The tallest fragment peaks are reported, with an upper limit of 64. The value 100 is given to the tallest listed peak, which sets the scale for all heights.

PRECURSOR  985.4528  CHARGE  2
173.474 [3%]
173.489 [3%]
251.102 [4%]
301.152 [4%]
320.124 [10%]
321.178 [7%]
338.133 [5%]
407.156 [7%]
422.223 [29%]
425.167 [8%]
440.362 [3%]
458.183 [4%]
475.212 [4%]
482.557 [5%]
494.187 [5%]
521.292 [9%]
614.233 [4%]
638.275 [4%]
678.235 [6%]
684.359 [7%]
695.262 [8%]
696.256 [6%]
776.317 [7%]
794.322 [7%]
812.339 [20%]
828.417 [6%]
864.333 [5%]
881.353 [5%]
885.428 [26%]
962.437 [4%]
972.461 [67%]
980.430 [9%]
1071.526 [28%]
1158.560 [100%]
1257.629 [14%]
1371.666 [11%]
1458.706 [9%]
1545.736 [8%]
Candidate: SSYSSSNVSVSGGSYVTSSK (confidence 0.99)
Calculated monoisotopic mass: 1968.8912 Da
Bond coverage: 13 of 19
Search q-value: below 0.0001
From protein: Cell wall-binding repeat protein (CLOSTASPAR_00960, C0CVF7)
Taxon: [Clostridium] asparagiforme
Measured neutral mass: 1968.891 Da
Labelled peaks: 321.178 = y(3)+ +SSK; 422.223 = y(4)+ +T; 521.292 = y(5)+ +V; 684.359 = y(6)+ +Y; 885.428 = y(9)+ +GGS; 972.461 = y(10)+ +S; 1071.526 = y(11)+ +V; 1158.560 = y(12)+ +S; 1257.629 = y(13)+ +V; 1371.666 = y(14)+ +N; 1458.706 = y(15)+ +S; 1545.736 = y(16)+ +S; 338.133 = b(3)+ +SSY; 425.167 = b(4)+ +S; 812.339 = b(8)+; 320.124 = b(3)-H2O+; 407.156 = b(4)-H2O+; 494.187 = b(5)-H2O+; 695.262 = b(7)-H2O+; 794.322 = b(8)-H2O+; 881.353 = b(9)-H2O+; 980.430 = b(10)-H2O+; 251.102 = int. SY; 301.152 = int. SNV

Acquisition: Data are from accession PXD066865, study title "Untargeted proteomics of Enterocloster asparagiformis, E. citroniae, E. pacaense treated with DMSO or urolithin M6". The sample: material: cell lysate; treatment: vehicle (DMSO); time: 4 h. The peptides result from digestion with trypsin. Recorded on Orbitrap Fusion.